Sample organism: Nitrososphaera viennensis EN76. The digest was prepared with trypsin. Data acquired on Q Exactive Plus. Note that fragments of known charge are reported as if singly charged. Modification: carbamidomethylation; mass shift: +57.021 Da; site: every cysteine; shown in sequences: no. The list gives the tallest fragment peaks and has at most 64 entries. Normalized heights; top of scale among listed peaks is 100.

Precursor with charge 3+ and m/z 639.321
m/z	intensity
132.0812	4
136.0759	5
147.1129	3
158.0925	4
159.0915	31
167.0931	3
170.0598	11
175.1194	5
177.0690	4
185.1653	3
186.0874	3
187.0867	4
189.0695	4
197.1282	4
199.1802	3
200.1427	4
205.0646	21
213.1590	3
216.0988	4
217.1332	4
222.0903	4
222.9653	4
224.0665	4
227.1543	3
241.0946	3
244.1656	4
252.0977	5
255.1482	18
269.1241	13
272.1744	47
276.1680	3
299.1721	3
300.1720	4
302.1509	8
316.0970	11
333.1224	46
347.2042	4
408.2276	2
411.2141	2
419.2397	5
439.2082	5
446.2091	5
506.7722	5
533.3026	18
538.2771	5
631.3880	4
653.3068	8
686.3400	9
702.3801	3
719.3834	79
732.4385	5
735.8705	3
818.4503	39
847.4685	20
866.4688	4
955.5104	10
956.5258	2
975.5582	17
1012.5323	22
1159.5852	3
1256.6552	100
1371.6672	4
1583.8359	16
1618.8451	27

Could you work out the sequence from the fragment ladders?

The 3+ precursor ion, m/z 639.321, has neutral mass 1914.941 Da.

With water plus a proton (19.018) as the starting point, the y ladder from the C-terminus reads:
y1 175.1194: +156.1016 = R
y2 276.1680: +101.0486 = T
y3 347.2042: +71.0362 = A
y? 533.3026: +186.0984 = a gap consistent with W, or S + V
y? 719.3834: +186.0808 = W
y? 818.4503: +99.0669 = V
y? 955.5104: +137.0601 = H
y? 1012.5323: +57.0219 = G
y? 1159.5852: +147.0529 = F
y? 1256.6552: +97.0700 = P
y? 1371.6672: +115.0120 = D
y? 1583.8359: +212.1687 = a gap consistent with L/I + V
Remaining mass between the last y ion and MH+: 332.11 = a stretch of undetermined residues

Beginning at a proton (1.007), read the b ions from the N-terminus:
b2 205.0646: +204.0573 = a gap consistent with G + M(+15.99)
b3 333.1224: +128.0578 = Q
b4 446.2091: +113.0867 = L/I

Across the two ladders, b 446.2091 to the complement of y 1371.6672: 99.08 = V

Together the steps give (204.0573 Da)QLVDPFGHVW(186.0984 Da)ATR, with each open stretch written as its mass. L = Leu or Ile.

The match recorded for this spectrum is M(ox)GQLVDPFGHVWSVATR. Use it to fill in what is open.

- M(ox)G: calculated 204.057, observed 204.0573
- SV: calculated 186.100, observed 186.0984
Calculated mass 1914.941 Da; observed 1914.941 Da.

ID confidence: very high, 99%
Fragment assignments: 1256.6552: y(11), 719.3834: y(6), 333.1224: b(3), 818.4503: y(7), 159.0915: Imm-W, 1012.5323: y(9), 205.0646: b(2), 533.3026: y(5), 1583.8359: y(14), 269.1241: b(3)-CH4SO, 316.0970: b(3)-NH3, 955.5104: y(8), 686.3400: y(12) 2+, 302.1509: PFG internal, 538.2771: PFGHV internal, 439.2082: PFGH internal, 506.7722: y(9) 2+, 175.1194: y(1), 446.2091: b(4), 158.0925: y(1)-NH3, 347.2042: y(3), 1371.6672: y(12), 177.0690: a(2), 185.1653: LV-CO internal, 735.8705: y(13) 2+, 186.0874: GQ internal, 299.1721: GQL internal, 276.1680: y(2), 1159.5852: y(10), 213.1590: LV internal